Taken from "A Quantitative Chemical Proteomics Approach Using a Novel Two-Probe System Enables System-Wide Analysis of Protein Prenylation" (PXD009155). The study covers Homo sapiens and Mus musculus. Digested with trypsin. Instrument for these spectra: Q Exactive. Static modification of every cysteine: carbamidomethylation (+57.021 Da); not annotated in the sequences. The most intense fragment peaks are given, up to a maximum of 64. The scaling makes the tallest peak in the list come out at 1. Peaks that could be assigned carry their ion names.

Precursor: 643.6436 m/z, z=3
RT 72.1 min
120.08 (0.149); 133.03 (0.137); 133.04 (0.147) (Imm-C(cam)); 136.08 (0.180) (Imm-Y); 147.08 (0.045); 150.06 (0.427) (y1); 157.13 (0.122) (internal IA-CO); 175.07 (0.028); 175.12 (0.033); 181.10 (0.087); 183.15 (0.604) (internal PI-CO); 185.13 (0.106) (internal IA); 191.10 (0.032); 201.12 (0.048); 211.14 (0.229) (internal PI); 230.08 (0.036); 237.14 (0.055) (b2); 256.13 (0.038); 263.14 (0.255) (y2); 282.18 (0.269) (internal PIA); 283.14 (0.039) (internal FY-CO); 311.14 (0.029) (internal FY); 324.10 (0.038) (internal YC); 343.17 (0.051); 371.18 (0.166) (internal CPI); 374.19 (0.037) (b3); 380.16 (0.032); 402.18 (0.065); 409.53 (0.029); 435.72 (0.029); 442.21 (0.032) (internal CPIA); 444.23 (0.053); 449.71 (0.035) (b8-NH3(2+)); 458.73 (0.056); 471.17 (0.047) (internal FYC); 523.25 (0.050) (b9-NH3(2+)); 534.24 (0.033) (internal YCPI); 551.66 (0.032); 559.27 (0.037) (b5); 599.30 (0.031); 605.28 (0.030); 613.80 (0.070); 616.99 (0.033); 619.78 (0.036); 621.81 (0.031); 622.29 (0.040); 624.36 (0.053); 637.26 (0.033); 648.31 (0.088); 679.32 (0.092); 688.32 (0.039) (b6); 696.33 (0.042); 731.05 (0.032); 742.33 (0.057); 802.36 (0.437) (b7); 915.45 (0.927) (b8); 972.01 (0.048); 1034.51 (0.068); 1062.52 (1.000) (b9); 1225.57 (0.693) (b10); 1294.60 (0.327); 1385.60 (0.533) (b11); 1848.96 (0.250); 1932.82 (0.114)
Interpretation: VHHANENIFYCPIAIM (prob. 99%)
PTMs: only the fixed ones; Mass error: +0.9 ppm; Intensity explained: 73%; Bond coverage: 11 of 15; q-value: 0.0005; Organism: Gallus gallus; Precursor neutral mass: 1927.909 Da; Termini: one end was not made by the enzyme; Residues whose order the peaks leave open: V1-H2, A4-N5, P12-A14